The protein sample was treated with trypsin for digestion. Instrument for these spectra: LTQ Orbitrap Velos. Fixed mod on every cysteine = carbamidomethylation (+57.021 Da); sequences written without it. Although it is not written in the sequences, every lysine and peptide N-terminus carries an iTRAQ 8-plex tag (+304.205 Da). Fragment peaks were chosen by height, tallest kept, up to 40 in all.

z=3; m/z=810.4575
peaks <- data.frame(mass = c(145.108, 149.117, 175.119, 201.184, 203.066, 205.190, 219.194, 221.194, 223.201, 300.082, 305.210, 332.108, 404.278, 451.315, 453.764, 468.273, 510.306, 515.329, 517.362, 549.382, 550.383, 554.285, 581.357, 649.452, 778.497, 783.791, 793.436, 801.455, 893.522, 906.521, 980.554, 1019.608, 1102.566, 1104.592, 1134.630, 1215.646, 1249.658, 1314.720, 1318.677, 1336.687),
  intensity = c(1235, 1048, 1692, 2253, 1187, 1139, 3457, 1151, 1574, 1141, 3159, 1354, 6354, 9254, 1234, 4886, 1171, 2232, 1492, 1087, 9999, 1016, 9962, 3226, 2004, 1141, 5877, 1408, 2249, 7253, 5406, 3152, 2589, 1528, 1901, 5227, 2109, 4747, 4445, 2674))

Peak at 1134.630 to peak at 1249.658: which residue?
For a gap of 115.028, the match is aspartate (D), with residue mass 115.027.

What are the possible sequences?
YLPDILDDSLSDEVVK
How sure: 90%
Not ruled out: none in contention

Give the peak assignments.
451.32 -> y1, 550.38 -> y2, 649.45 -> y3, 778.50 -> y4, 893.52 -> y5, 980.55 -> y6, 468.27 -> b1, 581.36 -> b2, 793.44 -> b4, 906.52 -> b5, 1019.61 -> b6, 1134.63 -> b7, 1249.66 -> b8, 1336.69 -> b9, 1318.68 -> b9-H2O, 203.07 -> internal DS, 332.11 -> internal SDE, 305.21 -> intact tag

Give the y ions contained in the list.
y1, y2, y3, y4, y5 and y6.

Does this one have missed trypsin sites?
No, none.

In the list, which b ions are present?
b1, b2, b4, b5, b6, b7, b8 and b9.